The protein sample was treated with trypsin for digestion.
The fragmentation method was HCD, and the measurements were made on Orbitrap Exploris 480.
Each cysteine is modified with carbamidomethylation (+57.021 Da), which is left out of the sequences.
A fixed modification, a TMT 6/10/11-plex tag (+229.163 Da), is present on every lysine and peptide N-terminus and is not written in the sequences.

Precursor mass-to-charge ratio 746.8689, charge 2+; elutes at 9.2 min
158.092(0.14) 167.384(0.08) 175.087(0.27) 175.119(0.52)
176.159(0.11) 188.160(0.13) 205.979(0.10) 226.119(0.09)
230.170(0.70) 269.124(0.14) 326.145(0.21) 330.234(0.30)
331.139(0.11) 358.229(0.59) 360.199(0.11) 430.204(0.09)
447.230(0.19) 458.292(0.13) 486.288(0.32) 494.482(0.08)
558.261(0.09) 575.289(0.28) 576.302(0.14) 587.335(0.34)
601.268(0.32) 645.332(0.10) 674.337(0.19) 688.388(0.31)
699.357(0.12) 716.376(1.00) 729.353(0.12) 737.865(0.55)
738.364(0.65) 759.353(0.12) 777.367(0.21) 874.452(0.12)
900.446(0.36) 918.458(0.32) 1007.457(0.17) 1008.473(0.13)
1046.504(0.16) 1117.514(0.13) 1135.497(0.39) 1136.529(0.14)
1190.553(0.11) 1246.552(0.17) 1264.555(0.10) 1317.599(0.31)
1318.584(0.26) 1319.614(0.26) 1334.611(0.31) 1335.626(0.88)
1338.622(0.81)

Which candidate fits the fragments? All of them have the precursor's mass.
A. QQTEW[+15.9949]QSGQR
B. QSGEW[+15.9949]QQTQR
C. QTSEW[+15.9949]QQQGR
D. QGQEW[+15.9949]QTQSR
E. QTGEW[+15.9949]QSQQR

A: QQTEW[+15.9949]QSGQR. Counting the matched b and y ions gives 14 for A, 4 for B, 4 for C, 3 for D and 5 for E.

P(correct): 90%
Matched peaks:
175.12 y1
360.20 y3
447.23 y4
575.29 y5
777.37 y6
1007.46 y8
1135.50 y9
358.23 b1
486.29 b2
587.34 b3
716.38 b4
918.46 b5
1046.50 b6
1190.55 b8
158.09 y1-17
430.20 y4-17
558.26 y5-17
759.35 y6-18
1117.51 y9-18
699.36 b4-17
900.45 b5-18
330.23 a1
458.29 a2
737.87 parent-18^2+
738.36 parent-17^2+
331.14 int(W[+15.9949]Q)
230.17 tag ion